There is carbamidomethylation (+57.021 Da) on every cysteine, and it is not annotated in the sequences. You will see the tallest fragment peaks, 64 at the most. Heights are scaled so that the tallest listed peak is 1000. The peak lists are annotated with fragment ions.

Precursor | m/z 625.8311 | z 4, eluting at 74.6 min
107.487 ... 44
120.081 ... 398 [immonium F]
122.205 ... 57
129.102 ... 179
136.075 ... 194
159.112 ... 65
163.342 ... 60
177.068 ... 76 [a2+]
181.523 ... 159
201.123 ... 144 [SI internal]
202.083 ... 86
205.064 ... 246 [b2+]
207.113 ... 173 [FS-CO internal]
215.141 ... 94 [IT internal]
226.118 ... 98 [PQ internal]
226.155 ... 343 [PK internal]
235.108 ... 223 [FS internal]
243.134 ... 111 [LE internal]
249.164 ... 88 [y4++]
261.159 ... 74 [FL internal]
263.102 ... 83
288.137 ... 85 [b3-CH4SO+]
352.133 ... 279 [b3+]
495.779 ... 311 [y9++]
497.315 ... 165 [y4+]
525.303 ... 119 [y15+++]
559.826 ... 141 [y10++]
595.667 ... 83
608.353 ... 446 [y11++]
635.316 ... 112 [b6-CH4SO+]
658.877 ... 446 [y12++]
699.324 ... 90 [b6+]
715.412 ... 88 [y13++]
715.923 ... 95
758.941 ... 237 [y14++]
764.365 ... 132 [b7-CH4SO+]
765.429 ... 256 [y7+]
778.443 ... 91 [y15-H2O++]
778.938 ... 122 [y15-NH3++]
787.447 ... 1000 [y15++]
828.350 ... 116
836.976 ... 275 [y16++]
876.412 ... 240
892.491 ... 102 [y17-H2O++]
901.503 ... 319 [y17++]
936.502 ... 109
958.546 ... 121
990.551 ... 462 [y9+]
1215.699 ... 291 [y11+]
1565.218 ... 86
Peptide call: M[+15.9949]GFSFLEVGSITPKPQPGNPKPR
Certainty: 99%
Theoretical neutral mass: 2499.2944 Da; Error: +0.4 ppm; Matched intensity: 81%; Protein match: Dihydroorotate dehydrogenase (quinone), mitochondrial (TGME49_210790, A0A125YJK1); Residues: 263-285; Stretches of unproven order: M1-G2, S4-L6, P15-Q16, P17-N19, P20-R23

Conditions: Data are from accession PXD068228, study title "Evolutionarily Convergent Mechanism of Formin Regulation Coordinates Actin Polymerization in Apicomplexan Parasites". The biological source of the sample is Toxoplasma gondii ME49. The sample: strain: ME49; extract: in-gel tryptic digest. Protease for the digest: trypsin. The mass spectrometer used for acquisition was Orbitrap Eclipse.